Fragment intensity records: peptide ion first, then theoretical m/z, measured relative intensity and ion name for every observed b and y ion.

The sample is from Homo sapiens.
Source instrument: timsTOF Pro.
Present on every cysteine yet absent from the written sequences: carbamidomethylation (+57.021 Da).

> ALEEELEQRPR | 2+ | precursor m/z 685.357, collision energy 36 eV
272.172 16 y2
443.214 42 b4
556.331 61 y4
685.340 100 b6
685.374 68 y5
798.458 53 y6
814.383 51 b7
927.501 44 y7
1056.543 42 y8
1098.543 37 b9
1185.586 25 y9

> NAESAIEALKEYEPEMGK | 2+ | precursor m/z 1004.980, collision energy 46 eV
315.130 92 b3
402.162 100 b4
464.217 65 y4
473.199 68 b5
561.270 72 y5
586.283 55 b6
690.313 75 y6
715.326 65 b7
786.363 44 b8
853.376 34 y7
899.447 85 b9
982.419 48 y8
1027.542 85 b10
1110.514 32 y9
1156.584 14 b11
1294.635 48 y11
1423.677 34 y12
1536.761 38 y13

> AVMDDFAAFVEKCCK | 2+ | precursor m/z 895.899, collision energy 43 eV
467.174 100 y3
532.207 34 b5
595.269 53 y4
679.276 28 b6
724.312 79 y5
750.313 30 b7
970.448 49 y7
1041.486 75 y8
1112.523 75 y9
1259.591 43 y10

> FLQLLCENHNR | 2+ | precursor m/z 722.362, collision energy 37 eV
261.160 77 b2
289.162 82 y2
389.218 56 b3
426.221 91 y3
502.302 88 b4
540.264 92 y4
669.306 72 y5
829.337 100 y6
942.421 98 y7
1055.505 22 y8
1183.564 47 y9

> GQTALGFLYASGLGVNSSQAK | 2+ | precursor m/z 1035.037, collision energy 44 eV
358.172 71 b4
433.241 100 y4
471.256 83 b5
520.273 99 y5
528.278 56 b6
634.315 71 y6
675.346 84 b7
788.430 95 b8
790.405 32 y8
903.489 51 y9
951.493 61 b9
960.511 52 y10
1022.531 53 b10
1047.543 60 y11
1109.563 56 b11
1118.580 29 y12
1279.668 60 b13
1281.643 7 y13

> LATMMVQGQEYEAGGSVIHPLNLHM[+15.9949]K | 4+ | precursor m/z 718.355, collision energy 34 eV
294.148 62 y2
431.207 46 y3
544.291 30 y4
548.257 33 b5
559.811 34 y9 2+
609.345 44 y10 2+
647.326 36 b6
652.861 56 y11 2+
658.334 31 y5
681.372 25 y12 2+
709.882 51 y13 2+
745.401 22 y14 2+
775.384 16 b7
809.922 60 y15 2+
832.406 41 b8
868.471 100 y7
891.454 54 y16 2+
955.975 27 y17 2+
960.464 5 b9
1005.530 32 y8
1048.515 50 y19 2+
1118.614 36 y9
1162.079 33 y21 2+
1252.570 43 b11

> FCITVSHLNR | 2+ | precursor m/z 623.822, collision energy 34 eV
308.106 97 b2
402.246 85 y3
421.190 100 b3
539.305 47 y4
626.337 43 y5
725.405 48 y6
826.453 55 y7
939.537 76 y8

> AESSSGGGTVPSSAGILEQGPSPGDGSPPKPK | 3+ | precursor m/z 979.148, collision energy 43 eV
244.166 100 y2
566.366 71 y5
582.306 99 y12 2+
710.420 47 y7
734.295 79 b9
880.963 72 y18 2+
979.521 41 y10
1052.039 81 y22 2+
1101.574 51 y23 2+
1152.098 69 y24 2+
1237.630 73 y27 2+

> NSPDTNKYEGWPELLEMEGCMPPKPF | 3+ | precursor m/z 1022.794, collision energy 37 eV
263.139 96 y2
299.135 76 b3
391.234 78 y3
438.709 94 y7 2+
488.287 83 y4
553.741 86 b10 2+
585.340 45 y5
629.253 63 b6
695.307 77 b12 2+
716.380 57 y6
759.828 100 b13 2+
774.867 83 y13 2+
933.432 23 y8
1067.475 94 b18 2+
1073.986 48 y18 2+
1106.475 18 b10
1176.001 51 b20 2+
1193.515 48 y10
1241.522 49 b21 2+
1322.558 42 y11
1402.622 58 b24 2+
1435.642 62 y12